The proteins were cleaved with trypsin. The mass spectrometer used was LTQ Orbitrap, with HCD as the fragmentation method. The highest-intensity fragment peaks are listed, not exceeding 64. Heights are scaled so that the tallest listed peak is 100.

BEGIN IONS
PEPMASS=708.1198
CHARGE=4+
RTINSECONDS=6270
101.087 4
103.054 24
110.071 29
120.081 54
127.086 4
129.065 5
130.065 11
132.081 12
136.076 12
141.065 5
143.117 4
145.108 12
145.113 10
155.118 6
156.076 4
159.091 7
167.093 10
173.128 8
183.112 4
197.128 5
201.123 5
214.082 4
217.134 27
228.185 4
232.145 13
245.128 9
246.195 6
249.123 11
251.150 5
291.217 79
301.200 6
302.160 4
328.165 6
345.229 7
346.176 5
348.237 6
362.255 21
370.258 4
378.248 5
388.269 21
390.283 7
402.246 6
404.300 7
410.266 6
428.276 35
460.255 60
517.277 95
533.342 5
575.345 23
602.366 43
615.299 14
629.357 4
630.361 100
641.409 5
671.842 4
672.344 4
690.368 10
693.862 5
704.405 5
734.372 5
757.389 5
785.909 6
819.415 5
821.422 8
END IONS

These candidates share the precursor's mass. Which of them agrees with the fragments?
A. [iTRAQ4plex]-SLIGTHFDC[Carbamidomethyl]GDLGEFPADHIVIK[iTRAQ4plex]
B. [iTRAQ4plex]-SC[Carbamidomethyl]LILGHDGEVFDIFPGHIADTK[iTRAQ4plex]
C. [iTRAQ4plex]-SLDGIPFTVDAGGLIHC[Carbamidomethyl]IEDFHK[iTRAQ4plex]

Option C.

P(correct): 99%
Matched peaks: y1 291.217, y2 428.276, y3 575.345, y4 690.368, y5 819.415, y8++ 615.299, y9++ 671.842, b1 232.145, b2 345.229, b3 460.255, b4 517.277, b5 630.361, y2-H2O 410.266, a5 602.366, internal-AG 129.065, internal-TV-CO 173.128, internal-TV-H2O 183.112, internal-TV 201.123, internal-PF-CO 217.134, internal-PF 245.128, internal-FT 249.123, internal-IH 251.150, internal-PFT-H2O 328.165, internal-PFT 346.176, imm. H 110.071, imm. F 120.081, y9++ iso1 672.344